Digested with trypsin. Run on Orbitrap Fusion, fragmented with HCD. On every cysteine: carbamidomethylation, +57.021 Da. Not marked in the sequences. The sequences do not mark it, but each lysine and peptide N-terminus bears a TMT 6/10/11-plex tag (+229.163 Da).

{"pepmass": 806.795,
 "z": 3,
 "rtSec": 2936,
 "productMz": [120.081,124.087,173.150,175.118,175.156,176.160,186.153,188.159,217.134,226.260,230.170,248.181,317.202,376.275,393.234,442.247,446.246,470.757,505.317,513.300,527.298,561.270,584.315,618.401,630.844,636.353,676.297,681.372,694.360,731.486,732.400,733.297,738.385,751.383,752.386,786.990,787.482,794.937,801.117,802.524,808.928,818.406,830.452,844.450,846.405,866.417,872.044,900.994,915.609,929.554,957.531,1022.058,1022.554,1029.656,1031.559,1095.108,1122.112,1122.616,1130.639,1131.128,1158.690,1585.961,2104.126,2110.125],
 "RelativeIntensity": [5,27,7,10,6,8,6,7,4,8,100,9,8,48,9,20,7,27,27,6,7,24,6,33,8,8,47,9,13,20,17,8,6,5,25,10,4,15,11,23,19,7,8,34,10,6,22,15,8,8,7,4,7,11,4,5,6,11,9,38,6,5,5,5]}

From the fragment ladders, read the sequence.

Precursor m/z 806.795 at 3+ works out to 2417.363 Da neutral mass.

The y ions, taken from the C-terminus, build up from water plus a proton (19.018):
y1 376.275: +357.257 = K(+229.16)
y2 505.317: +129.042 = E
y3 618.401: +113.084 = L/I
y4 731.486: +113.085 = L/I
y5 802.524: +71.038 = A
y6 915.609: +113.085 = L/I
y7 1029.656: +114.047 = N
y8 1158.690: +129.034 = E
From the last y ion to the intact peptide (MH+): 1259.68 = an open gap

Stepping through the b ions from the N-terminus, beginning from a proton (1.007):
b1 317.202: +316.195 = S with the terminal +229.16
b2 446.246: +129.044 = E
b3 561.270: +115.024 = D
b4 676.297: +115.027 = D
b6 846.405: +170.108 = possibly A + V, or G + L/I (order not shown)

Between the cleavages of b 846.405 and y 1158.690, by the precursor mass: 414.28 = possibly G + K(+229.16) (order not shown)

Result: SEDD[170.108][414.28]ENLALLEK, incomplete where a mass is shown. L stands for leucine or isoleucine, which have the same mass.

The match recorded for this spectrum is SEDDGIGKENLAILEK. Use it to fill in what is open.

- GI: calculated 170.106, observed 170.108
- GK[TMT6plex]: calculated 414.279, observed 414.28
Total: 2417.362 Da calculated, 2417.363 Da from the precursor.

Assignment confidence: firm
Labelled peaks: 376.275 = y(1) | 505.317 = y(2) | 618.401 = y(3) | 731.486 = y(4) | 802.524 = y(5) | 915.609 = y(6) | 1029.656 = y(7) | 1158.690 = y(8) | 786.990 = y(10)++ | 872.044 = y(12)++ | 929.554 = y(13)++ | 317.202 = b(1) | 446.246 = b(2) | 561.270 = b(3) | 676.297 = b(4) | 846.405 = b(6) | 630.844 = b(8)++ | 752.386 = b(10)++ | 808.928 = b(11)++ | 844.450 = b(12)++ | 900.994 = b(13)++ | 957.531 = b(14)++ | 1022.058 = b(15)++ | 818.406 = a(6) | 801.117 = prec-NH3+++ | 230.170 = tag ion | 1022.554 = b(15)++ isotope